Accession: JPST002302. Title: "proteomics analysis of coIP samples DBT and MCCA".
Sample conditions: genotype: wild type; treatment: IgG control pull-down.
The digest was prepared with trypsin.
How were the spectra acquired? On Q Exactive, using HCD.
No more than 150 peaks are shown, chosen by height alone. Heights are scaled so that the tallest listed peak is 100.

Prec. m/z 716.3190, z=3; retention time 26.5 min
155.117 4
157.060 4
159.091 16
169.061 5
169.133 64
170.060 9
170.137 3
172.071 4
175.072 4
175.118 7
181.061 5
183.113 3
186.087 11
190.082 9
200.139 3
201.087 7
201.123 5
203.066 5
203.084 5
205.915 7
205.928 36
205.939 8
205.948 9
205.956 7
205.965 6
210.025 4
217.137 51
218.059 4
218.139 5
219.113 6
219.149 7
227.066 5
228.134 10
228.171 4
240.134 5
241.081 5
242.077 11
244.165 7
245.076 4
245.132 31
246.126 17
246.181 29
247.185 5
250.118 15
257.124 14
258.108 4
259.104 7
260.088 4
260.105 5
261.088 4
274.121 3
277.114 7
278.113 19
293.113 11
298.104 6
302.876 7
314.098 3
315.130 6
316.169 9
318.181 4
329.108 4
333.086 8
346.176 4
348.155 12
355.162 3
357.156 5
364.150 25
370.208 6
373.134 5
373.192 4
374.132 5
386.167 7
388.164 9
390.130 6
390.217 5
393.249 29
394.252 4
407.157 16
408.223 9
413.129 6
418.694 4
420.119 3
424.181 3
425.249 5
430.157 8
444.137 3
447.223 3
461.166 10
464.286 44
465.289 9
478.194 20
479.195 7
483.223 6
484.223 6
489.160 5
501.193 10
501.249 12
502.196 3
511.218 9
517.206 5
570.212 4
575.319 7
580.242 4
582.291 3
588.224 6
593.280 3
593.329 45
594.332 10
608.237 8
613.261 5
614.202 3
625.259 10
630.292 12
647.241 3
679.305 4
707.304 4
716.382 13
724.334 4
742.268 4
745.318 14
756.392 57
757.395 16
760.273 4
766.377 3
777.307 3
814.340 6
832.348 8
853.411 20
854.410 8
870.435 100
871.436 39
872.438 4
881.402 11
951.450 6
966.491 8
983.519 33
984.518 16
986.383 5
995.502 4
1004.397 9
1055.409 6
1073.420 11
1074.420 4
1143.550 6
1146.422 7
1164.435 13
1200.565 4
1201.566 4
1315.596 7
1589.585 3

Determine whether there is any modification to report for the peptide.
Yes, the peptide carries deamidation on N9 and carbamidomethylation on C11.

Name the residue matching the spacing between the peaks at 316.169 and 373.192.
The spacing of 57.023 matches glycine (G), whose residue mass is 57.021.

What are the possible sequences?
LMAGQEDSN[Deamidated]GC[Carbamidomethyl]INYEAFVK
Confidence: very high
Could also be: none close

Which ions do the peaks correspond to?
y7 = 870.435; y6 = 756.392; a2 = 217.137; y5 = 593.329; y4 = 464.286; y7 isotope = 871.436; y8 = 983.519; b2 = 245.132; y2 = 246.181; y3 = 393.249; internal YEA = 364.150; y7-NH3 = 853.411; internal NYEA = 478.194; internal NY = 278.113; internal C[Carbamidomethyl]I-CO = 246.126; internal NYE = 407.157; y8 isotope = 984.518; y6 isotope = 757.395; internal NY-CO = 250.118; internal AGQ = 257.124; b7 = 745.318; b11 = 1164.435; b5 = 501.249; internal EAF = 348.155; b6 = 630.292; internal YE = 293.113; internal SN[Deamidated]G-H2O = 242.077; internal GQ = 186.087; internal IN = 228.134; y5 isotope = 594.332; b3 = 316.169; y4 isotope = 465.289; internal C[Carbamidomethyl]IN = 388.164; internal YEAF = 511.218; b10 = 1004.397; y8-NH3 = 966.491; y7-NH3 isotope = 854.410; b8 = 832.348; internal N[Deamidated]GC[Carbamidomethyl] = 333.086; internal GQED = 430.157; internal NYEA isotope = 479.195; y5-H2O = 575.319; internal AGQE = 386.167; b11-H2O = 1146.422; y11 = 1315.596; internal EA = 201.087; b5-NH3 = 484.223; internal AF = 219.113; y9 = 1143.550; b8-H2O = 814.340; internal GQE = 315.130; a2 isotope = 218.139; b10-H2O = 986.383; internal MAG = 260.105; internal QED = 373.134; internal DS = 203.066; y2 isotope = 247.185; internal ED-H2O = 227.066; internal MA = 203.084; b6-NH3 = 613.261; internal DS-CO = 175.072; y3 isotope = 394.252; internal QE = 258.108; internal SN[Deamidated]G = 260.088; y10 = 1200.565; internal GC[Carbamidomethyl] = 218.059; y2-H2O = 228.171; internal ED = 245.076; y7 2nd isotope = 872.438; b4 = 373.192; y10 isotope = 1201.566; internal AFV = 318.181; internal SN[Deamidated]GC[Carbamidomethyl] = 420.119; internal IN-CO = 200.139; internal C[Carbamidomethyl]I = 274.121; internal EAFV = 447.223

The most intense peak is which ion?
For m/z 870.435, the assignment is y7: the last 7 residues (NYEAFVK), charge 1+.

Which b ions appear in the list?
b2, b3, b4, b5, b6, b7, b8, b10 and b11.

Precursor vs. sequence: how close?
Error in ppm: +0.2 (calculated m/z 716.3188).